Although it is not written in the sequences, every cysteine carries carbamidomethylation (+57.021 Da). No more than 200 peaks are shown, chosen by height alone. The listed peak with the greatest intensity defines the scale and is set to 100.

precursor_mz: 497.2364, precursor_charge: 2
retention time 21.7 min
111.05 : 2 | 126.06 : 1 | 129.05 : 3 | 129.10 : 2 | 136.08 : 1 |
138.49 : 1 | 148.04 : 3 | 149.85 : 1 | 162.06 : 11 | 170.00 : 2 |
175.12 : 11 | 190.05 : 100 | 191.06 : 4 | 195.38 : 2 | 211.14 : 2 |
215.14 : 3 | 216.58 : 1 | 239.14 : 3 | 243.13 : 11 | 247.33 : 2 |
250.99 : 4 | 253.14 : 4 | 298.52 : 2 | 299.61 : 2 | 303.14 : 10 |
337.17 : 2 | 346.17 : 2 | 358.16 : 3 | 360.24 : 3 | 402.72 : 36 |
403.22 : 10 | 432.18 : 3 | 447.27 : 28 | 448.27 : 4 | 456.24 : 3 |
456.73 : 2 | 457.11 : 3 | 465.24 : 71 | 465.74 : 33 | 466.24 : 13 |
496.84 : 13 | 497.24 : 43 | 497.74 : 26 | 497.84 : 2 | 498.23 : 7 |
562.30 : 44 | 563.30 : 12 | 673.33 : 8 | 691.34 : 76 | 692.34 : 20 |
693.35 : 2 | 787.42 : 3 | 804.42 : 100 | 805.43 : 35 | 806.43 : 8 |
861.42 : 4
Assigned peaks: 162.06 a1 | 175.12 y1 | 190.05 b1 | 191.06 b1 M+1 | 215.14 int IE-CO | 239.14 b2-CH4SO | 243.13 int IE | 303.14 b2 | 337.17 y6-H2O++ | 346.17 y6++ | 358.16 int IED | 360.24 y3 | 402.72 y7++ | 403.22 y7++ M+1 | 432.18 b3 | 447.27 y4 | 448.27 y4 M+1 | 465.24 parent-CH4SO++ | 465.74 parent-CH4SO++ M+1 | 466.24 parent-CH4SO++ M+2 | 497.24 parent++ | 497.74 parent++ M+1 | 562.30 y5 | 563.30 y5 M+1 | 673.33 y6-H2O | 691.34 y6 | 692.34 y6 M+1 | 693.35 y6 M+2 | 804.42 y7 | 805.43 y7 M+1 | 806.43 y7 M+2
Rank 1: (+42.01)-M(+15.99)IEDSGKR
Confidence: secure, 99%
Bonds covered: 6 of 7; Protein: Dystrobrevin alpha (DTNA, Q9Y4J8); Protein's organism: Homo sapiens; Measured neutral mass: 992.458 Da

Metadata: Material from Homo sapiens was analysed. Proteolysis: trypsin. Fragmentation by HCD.